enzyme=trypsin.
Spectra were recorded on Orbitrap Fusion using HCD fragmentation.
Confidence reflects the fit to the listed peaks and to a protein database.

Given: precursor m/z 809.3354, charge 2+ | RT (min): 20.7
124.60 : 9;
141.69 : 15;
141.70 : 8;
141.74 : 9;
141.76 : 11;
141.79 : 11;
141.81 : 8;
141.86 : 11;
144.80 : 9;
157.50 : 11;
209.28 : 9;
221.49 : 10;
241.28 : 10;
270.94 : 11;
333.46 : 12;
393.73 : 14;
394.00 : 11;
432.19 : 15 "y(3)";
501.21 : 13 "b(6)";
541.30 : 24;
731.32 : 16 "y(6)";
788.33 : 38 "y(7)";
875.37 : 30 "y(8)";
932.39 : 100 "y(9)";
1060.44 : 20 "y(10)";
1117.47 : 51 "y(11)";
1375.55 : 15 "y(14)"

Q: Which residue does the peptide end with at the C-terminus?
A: Arginine, symbol R.

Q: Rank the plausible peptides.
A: GGQGSNGQGSGGNQC(+57.02)SR(+10.01)
Est. probability: 99%
Also possible: none found

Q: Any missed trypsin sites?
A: Missed sites: 0.

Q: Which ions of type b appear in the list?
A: b6.